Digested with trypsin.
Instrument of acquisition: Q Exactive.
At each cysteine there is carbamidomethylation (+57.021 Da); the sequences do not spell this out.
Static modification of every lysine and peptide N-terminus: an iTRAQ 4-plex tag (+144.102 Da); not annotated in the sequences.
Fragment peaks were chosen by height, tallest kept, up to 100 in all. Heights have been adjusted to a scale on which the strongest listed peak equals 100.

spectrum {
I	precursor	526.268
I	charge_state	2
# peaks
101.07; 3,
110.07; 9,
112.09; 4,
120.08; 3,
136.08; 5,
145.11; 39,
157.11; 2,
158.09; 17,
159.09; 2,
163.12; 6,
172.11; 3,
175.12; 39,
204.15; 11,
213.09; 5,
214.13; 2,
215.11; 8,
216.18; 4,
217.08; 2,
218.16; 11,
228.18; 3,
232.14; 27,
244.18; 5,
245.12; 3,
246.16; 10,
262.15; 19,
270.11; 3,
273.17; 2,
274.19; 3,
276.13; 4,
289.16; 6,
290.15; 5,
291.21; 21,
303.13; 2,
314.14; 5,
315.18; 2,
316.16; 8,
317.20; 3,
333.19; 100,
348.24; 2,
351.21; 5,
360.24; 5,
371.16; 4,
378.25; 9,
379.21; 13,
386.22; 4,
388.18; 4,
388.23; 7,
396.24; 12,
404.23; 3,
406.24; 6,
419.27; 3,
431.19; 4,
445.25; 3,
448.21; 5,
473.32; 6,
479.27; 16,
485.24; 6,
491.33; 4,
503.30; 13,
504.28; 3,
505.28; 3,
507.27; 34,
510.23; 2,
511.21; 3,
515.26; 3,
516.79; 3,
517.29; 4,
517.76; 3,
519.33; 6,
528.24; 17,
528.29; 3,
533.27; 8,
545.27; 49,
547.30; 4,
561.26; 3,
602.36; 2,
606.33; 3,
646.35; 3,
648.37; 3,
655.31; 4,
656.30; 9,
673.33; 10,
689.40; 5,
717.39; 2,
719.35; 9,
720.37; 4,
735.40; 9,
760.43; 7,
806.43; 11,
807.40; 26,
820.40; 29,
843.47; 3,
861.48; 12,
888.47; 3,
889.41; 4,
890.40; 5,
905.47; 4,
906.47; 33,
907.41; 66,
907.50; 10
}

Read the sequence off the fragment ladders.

The precursor ion at m/z 526.268 carries charge 2+, so its neutral mass is 1050.521 Da.

Take water plus a proton (19.018) as the start and read the y series from the C-terminus:
y1 175.12: +156.10 = R
y3 333.19: +158.07 = possibly A + S, or G + T
y4 448.21: +115.02 = D
y5 545.27: +97.06 = P
y6 673.33: +128.06 = Q
From the end of the y ladder to the whole peptide (MH+): 378.20 = possibly A + Y, or F + S, or H + P, after taking off the terminal +144.10

The b series goes from the N-terminus, and its starting value is a proton (1.007):
b1 232.14: +231.13 = S with the terminal +144.10
b2 379.21: +147.07 = F
b3 507.27: +128.06 = Q
b5 719.35: +212.08 = possibly D + P
b6 820.40: +101.05 = T
Delta (MH+ - H2O - last b): 213.12 = possibly G + R, or N + V

Joining the ladders at b 820.40 and y 175.12: 57.02 = G

Assigned peptide SFQPDTGR, theoretical mass 1050.522 Da.

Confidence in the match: 99%
Fragment ions:
imm. Q: 101.07
imm. R-17: 112.09
imm. F: 120.08
tag ion: 145.11
y(1)-18: 157.11
y(1)-17: 158.09
y(1): 175.12
a(1): 204.15
int(PD): 213.09
y(2)-18: 214.13
y(2)-17: 215.11
int(DT): 217.08
b(1): 232.14
int(FQ): 276.13
int(PDT): 314.14
y(3)-18: 315.18
y(3)-17: 316.16
y(3): 333.19
a(2): 351.21
int(PDTG): 371.16
b(2): 379.21
y(4)-17: 431.19
y(4): 448.21
a(3): 479.27
b(3): 507.27
p-17^2: 517.76
y(5)-17: 528.24
y(5): 545.27
y(6)-18: 655.31
y(6)-17: 656.30
y(6): 673.33
b(5): 719.35
b(6): 820.40